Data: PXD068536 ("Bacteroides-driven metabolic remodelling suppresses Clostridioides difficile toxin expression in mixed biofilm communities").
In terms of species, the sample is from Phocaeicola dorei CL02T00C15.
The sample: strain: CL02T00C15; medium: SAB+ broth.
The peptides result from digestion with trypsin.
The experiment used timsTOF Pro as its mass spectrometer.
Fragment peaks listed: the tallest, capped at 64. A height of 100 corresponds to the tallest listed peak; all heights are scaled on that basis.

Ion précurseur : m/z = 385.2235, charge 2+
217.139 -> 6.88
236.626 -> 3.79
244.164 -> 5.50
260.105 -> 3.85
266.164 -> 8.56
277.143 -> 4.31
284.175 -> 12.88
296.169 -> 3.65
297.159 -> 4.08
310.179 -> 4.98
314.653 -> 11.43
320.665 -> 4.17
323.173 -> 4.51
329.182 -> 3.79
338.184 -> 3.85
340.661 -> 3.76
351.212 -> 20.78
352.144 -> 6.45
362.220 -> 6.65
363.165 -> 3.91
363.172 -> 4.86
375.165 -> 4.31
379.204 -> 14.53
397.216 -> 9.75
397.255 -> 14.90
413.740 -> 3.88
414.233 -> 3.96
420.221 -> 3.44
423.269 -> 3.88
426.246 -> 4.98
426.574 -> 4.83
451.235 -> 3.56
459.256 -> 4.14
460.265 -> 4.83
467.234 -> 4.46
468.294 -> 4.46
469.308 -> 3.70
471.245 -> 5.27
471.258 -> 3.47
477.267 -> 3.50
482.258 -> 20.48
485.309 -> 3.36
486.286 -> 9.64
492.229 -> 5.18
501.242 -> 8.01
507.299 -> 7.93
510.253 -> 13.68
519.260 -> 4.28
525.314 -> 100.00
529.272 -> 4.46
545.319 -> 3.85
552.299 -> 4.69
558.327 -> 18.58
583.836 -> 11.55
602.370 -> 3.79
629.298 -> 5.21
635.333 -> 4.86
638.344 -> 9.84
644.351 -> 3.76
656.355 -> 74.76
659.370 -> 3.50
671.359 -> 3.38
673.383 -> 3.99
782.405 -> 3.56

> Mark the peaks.
ion	m/z
y2	284.175
y3	397.255
y4	468.294
y5	525.314
y6	656.355
a2	217.139
int MGA	260.105

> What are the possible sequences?
LMGALHK 99%

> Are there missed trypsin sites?
No missed cleavages.

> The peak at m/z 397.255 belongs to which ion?
The peak at m/z 397.255 is assigned to y3, which represents the last 3 residues (LHK), charge 1+.